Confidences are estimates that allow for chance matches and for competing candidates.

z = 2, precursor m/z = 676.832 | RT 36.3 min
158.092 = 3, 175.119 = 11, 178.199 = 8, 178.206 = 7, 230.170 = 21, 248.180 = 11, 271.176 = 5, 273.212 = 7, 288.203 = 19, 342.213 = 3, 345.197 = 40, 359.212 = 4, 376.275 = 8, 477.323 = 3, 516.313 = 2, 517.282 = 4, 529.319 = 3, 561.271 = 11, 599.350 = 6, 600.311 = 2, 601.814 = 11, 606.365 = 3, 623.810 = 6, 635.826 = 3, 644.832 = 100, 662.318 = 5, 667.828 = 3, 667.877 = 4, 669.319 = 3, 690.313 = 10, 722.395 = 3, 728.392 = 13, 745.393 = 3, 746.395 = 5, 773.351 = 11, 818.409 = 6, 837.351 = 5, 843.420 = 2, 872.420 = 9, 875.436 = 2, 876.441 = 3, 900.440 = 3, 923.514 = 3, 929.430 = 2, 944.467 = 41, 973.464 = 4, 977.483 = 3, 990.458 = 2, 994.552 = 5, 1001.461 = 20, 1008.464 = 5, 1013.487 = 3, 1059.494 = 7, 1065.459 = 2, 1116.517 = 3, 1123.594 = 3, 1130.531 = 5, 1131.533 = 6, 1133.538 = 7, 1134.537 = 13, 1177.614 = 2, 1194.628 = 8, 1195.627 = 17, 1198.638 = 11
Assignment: (+229.16)-N(+0.98)TDEM(+15.99)VELR 99%
Mods: a TMT 6/10/11-plex tag on the N-terminus, deamidation on N1 and oxidation on M5; Monoisotopic mass: 1351.6492 Da; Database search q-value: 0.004; Organism: Mus musculus; Observed mass: 1351.649 Da
Labelled peaks:
y1-NH3 158.092
y1 175.119
cleaved tag 230.170
y2-NH3 271.176
y2 288.203
b1 345.197
y4 516.313
b3 561.271
y5-CH4SO 599.350
precursor-CH4SO^2+ 644.832
a4 662.318
precursor-H2O^2+ 667.828
b4 690.313
y6-CH4SO 728.392
b5-CH4SO 773.351
b5 837.351
y7-CH4SO 843.420
b6-CH4SO 872.420
y8-CH4SO 944.467
y8-H2O 990.458
b7-CH4SO 1001.461
y8 1008.464
b7 1065.459

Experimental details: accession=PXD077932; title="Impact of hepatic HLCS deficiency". The sample was sourced from Mus musculus. The sample: run type: fraction series; material: liver; genotype: Hlcs floxed; time: 24 h fasted; tmt mix: eGFP-injected control and iCre-injected Hlcs liver knockout; fraction: 23. Proteins were digested with trypsin. Setup: Orbitrap Fusion Lumos, HCD.